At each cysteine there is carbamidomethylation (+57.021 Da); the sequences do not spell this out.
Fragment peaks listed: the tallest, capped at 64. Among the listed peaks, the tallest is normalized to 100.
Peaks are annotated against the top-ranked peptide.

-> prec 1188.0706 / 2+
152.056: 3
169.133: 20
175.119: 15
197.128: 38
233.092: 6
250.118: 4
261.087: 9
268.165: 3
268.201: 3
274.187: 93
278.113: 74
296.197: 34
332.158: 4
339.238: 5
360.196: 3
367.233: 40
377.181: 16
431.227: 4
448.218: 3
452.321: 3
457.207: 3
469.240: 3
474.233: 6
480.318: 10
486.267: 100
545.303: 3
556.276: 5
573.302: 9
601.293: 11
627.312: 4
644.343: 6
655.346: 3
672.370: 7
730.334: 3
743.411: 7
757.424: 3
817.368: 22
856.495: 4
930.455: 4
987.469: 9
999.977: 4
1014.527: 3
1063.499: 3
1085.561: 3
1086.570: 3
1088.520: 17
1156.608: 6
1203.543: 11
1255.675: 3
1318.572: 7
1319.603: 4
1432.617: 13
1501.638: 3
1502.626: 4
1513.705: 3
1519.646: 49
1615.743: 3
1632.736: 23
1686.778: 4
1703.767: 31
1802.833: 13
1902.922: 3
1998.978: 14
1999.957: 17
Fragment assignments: 175.119 -> y1 +R, 274.187 -> y2 +V, 486.267 -> y4 +PD, 601.293 -> y5 +D, 730.334 -> y6 +E, 817.368 -> y7 +S, 930.455 -> y8 +I, 987.469 -> y9 +G, 1088.520 -> y10 +T, 1203.543 -> y11 +D, 1318.572 -> y12 +D, 1432.617 -> y13 +N, 1519.646 -> y14 +S, 1632.736 -> y15 +I, 1703.767 -> y16 +A, 1802.833 -> y17 +V, 999.977 -> y19++ +PV, 278.113 -> b2 +YN, 377.181 -> b3 +V, 474.233 -> b4 +P, 573.302 -> b5 +V, 672.370 -> b6 +V, 743.411 -> b7 +A, 856.495 -> b8 +I, 469.240 -> y4-NH3, 1501.638 -> y14-H2O, 1502.626 -> y14-NH3, 261.087 -> b2-NH3, 457.207 -> b4-NH3, 556.276 -> b5-NH3, 655.346 -> b6-NH3, 250.118 -> a2, 545.303 -> a5, 169.133 -> internal VP-CO, 197.128 -> internal VP, 296.197 -> internal VPV, 367.233 -> internal PVVA, 480.318 -> internal PVVAI
Assignment: YNVPVVAISNDDTGISEDPDVR [0.99]
Modifications: none
Formula: C101H159N27O39
Monoisotopic mass: 2374.1288 Da
From protein: Pterin-binding enzyme domain protein (SPO1863, Q5LSA5)
Residues: 143-164
Organism: Ruegeria pomeroyi
Residues whose order the peaks leave open: Y1-N2, P19-D20

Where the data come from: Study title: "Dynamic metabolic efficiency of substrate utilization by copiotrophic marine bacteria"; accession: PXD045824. Species in the dataset: Alteromonas macleodii and Ruegeria pomeroyi DSS-3. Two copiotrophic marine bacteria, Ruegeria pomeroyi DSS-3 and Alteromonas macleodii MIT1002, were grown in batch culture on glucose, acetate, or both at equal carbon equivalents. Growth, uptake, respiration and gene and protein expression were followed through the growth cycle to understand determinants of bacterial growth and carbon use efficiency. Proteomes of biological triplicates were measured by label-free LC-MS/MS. Conditions of this sample: strain: DSS-3; material: cells; medium: glucose + acetate. Proteins were proteolysed with trypsin. The data come from Orbitrap Fusion.